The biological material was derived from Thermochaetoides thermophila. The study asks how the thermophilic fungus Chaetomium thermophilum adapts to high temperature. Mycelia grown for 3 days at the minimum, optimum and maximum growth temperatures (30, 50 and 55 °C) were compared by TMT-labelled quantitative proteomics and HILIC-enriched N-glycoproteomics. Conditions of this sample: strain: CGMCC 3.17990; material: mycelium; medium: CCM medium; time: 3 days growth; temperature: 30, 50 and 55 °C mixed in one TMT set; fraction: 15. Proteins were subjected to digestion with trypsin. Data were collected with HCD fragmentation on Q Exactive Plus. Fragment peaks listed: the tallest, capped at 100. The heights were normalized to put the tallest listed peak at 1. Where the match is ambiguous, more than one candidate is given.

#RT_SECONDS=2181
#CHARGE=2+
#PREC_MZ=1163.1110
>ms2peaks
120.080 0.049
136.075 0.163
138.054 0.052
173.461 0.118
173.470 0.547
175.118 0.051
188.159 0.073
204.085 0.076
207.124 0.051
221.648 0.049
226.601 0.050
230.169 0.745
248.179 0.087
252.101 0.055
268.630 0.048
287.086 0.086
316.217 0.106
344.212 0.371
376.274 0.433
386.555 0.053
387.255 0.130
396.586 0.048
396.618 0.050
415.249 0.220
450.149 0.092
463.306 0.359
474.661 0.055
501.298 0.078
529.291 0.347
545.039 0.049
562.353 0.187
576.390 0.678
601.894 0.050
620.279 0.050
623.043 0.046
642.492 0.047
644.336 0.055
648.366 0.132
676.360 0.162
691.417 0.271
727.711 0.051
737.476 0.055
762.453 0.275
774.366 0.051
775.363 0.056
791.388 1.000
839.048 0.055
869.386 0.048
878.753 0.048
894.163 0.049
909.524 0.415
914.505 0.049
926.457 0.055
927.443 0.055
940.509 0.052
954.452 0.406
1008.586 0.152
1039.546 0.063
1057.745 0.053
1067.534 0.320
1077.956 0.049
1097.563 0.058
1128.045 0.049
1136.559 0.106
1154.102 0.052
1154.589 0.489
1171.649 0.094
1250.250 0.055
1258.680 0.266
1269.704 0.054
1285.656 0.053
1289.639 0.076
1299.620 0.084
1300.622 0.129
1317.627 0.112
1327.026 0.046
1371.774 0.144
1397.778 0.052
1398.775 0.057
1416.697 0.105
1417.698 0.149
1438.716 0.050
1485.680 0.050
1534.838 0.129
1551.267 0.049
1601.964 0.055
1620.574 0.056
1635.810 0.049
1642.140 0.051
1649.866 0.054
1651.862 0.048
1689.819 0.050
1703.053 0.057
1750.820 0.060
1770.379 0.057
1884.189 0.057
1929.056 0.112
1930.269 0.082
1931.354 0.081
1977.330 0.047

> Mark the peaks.
  376.274 y1 +K(tmt)
  463.306 y2 +S
  576.390 y3 +L
  691.417 y4 +D
  762.453 y5 +A
  909.524 y6 +F
  1008.586 y7 +V
  1171.649 y8 +Y
  1258.680 y9 +S
  1371.774 y10 +L
  1534.838 y11 +Y
  1649.866 y12 +D
  344.212 b1 +(tmt)-N
  415.249 b2 +A
  529.291 b3 +N
  676.360 b4 +F
  791.388 b5 +D
  954.452 b6 +Y
  1067.534 b7 +L
  1317.627 b9 +SY
  1416.697 b10 +V
  774.366 b5-NH3
  1136.559 b8-H2O
  1299.620 b9-H2O
  316.217 a1
  387.255 a2
  501.298 a3
  648.366 a4
  926.457 a6
  1289.639 a9
  1154.102 prec-H2O^2
  120.080 imm. F
  136.075 imm. Y
  230.169 tag ion
  1300.622 b9-H2O iso1
  1417.698 b10 iso1

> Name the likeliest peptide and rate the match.
(tmt)-NANFDYLSYVFADLSK(tmt) [very strong, 99%]

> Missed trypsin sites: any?
No site was missed.

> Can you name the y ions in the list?
y1, y2, y3, y4, y5, y6, y7, y8, y9, y10, y11 and y12.